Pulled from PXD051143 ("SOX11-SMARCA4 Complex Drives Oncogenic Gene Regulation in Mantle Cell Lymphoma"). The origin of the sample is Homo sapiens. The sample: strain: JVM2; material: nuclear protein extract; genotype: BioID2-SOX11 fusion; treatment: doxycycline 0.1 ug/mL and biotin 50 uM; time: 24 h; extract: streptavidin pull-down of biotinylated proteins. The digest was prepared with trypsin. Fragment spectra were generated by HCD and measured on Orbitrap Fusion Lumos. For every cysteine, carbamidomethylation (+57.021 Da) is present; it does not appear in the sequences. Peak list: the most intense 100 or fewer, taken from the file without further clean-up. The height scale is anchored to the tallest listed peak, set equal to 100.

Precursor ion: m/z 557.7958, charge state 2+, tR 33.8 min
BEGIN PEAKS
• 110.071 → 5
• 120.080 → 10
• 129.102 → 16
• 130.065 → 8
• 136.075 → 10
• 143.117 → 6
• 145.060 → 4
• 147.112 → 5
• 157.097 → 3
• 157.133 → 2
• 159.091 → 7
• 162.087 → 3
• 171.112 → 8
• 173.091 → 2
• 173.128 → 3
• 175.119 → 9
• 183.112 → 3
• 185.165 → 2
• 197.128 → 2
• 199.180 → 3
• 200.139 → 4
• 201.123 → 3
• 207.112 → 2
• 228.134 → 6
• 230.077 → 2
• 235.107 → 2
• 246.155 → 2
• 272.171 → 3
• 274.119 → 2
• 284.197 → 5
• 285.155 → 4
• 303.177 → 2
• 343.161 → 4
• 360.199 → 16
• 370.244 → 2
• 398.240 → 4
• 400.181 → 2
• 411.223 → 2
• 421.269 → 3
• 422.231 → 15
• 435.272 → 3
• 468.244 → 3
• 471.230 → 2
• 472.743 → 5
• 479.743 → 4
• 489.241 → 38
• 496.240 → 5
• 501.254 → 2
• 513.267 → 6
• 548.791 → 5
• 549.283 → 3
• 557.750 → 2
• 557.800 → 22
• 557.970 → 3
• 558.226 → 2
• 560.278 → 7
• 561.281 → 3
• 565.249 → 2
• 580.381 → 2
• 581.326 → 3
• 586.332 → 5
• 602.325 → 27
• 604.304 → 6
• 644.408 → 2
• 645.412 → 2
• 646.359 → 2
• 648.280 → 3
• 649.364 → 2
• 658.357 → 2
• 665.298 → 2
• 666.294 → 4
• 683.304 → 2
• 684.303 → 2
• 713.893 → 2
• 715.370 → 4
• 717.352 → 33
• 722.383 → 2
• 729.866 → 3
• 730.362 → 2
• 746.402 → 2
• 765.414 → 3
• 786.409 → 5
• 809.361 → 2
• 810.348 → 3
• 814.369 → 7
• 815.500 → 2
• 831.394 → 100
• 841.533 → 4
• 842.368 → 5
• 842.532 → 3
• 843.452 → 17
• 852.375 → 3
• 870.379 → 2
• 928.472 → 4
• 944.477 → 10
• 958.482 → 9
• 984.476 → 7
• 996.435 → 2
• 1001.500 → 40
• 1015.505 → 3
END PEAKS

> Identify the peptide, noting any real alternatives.
#1 LGINDIEGQR (confidence 99%)

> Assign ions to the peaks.
143.117 (a2) | 171.112 (b2) | 175.119 (y1) | 200.139 (internal IN-28) | 228.134 (internal IN) | 230.077 (internal ND) | 284.197 (b3) | 285.155 (internal GIN) | 303.177 (y2) | 343.161 (internal IND) | 360.199 (y3) | 370.244 (a4) | 398.240 (b4) | 400.181 (internal GIND) | 471.230 (y4-18) | 472.743 (y8^2+) | 489.241 (y4) | 496.240 (b5-17) | 501.254 (y9^2+) | 513.267 (b5) | 548.791 (parent-18^2+) | 549.283 (parent-17^2+) | 602.325 (y5) | 717.352 (y6) | 814.369 (y7-17) | 831.394 (y7) | 944.477 (y8) | 984.476 (y9-17) | 1001.500 (y9)

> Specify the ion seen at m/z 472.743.
The annotation at m/z 472.743 is y8^2+, which stands for the last 8 residues (INDIEGQR), charge 2+.